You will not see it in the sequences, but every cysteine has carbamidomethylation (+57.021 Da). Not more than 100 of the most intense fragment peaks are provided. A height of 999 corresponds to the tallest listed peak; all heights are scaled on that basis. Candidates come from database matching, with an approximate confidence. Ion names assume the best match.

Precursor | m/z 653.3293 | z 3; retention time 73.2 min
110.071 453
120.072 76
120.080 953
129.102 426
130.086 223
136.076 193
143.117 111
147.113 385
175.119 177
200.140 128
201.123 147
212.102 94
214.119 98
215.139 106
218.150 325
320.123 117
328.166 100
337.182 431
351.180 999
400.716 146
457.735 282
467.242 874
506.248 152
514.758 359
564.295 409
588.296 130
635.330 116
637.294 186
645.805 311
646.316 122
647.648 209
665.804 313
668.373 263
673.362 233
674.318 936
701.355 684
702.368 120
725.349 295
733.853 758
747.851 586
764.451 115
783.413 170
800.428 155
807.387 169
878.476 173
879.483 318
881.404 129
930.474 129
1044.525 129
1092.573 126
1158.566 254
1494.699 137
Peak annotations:
m/z 147.113: y1 +K
m/z 218.150: y2 +A
m/z 668.373: y6
m/z 783.413: y7 +D
m/z 930.474: y8 +F
m/z 1044.525: y9 +N
m/z 1158.566: y10 +N
m/z 467.242: b3 +RFY
m/z 564.295: b4 +P
m/z 701.355: b5 +H
m/z 351.180: b5++
m/z 800.428: b6 +V
m/z 400.716: b6++
m/z 457.735: b7++ +N
m/z 514.758: b8++ +N
m/z 588.296: b9++ +F
m/z 645.805: b10++ +D
m/z 674.318: b11++ +G
m/z 1494.699: b12 +F
m/z 747.851: b12++
m/z 129.102: y1-H2O
m/z 130.086: y1-NH3
m/z 200.140: y2-H2O
m/z 201.123: y2-NH3
m/z 506.248: b8-NH3++
m/z 637.294: b10-NH3++
m/z 665.804: b11-NH3++
m/z 673.362: a5
m/z 647.648: precursor-NH3+++
m/z 214.119: int. VN
m/z 320.123: int. FDG
m/z 110.071: imm(H)
m/z 120.080: imm(F)
m/z 136.076: imm(Y)
Candidate sequences:
  RFYPHVNNFDGFFVAK | 0.99
Modified residues: none; Precursor error: +1.3 ppm; Matched intensity: 76%; Backbone bonds with an ion: 12 of 15; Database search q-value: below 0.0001; From protein: NOL1/NOP2/sun family protein (TGME49_288530, S8EZR0); Position in protein: 572-587; Organism: Toxoplasma gondii; Order not shown by the fragments: R1-Y3, F13-V14

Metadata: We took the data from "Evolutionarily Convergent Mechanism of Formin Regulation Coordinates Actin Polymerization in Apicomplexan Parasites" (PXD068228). This one is from Toxoplasma gondii ME49. Cleaved with trypsin. MS instrument: Orbitrap Eclipse.